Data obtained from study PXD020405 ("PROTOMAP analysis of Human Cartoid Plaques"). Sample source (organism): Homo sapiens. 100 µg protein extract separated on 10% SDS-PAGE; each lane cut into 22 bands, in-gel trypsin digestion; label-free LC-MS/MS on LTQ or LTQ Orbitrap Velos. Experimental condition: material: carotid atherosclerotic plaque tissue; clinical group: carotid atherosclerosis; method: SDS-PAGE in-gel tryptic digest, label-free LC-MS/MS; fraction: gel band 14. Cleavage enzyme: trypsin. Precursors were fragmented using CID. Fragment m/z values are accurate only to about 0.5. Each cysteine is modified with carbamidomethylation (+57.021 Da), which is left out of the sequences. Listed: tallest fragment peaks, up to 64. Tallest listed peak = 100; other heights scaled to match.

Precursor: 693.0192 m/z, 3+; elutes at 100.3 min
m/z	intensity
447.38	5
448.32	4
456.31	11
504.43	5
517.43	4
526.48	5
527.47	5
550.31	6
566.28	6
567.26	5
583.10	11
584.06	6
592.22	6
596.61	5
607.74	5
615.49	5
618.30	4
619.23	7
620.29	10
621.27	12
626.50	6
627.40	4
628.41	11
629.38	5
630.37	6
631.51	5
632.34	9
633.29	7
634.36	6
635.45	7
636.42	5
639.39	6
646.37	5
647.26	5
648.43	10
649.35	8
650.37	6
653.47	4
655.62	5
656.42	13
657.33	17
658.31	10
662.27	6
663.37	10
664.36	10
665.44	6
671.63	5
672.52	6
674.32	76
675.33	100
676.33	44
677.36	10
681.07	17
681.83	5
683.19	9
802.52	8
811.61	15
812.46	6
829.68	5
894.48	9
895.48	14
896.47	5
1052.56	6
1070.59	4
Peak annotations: 566.28 = y5 | 894.48 = y8 +SLQ | 504.43 = y9(2+) +I | 811.61 = y15(2+) | 456.31 = b4 | 1070.59 = b10
Candidate sequences:
1. LTLQPVDN(deam)STISLQM(ox)GTNK: 20%
2. LTLQPVDNSTISLQM(ox)GTN(deam)K: 15%
3. LTLQPVDNSTISLQ(deam)M(ox)GTNK: 5%
Same sequence; the site is what is uncertain.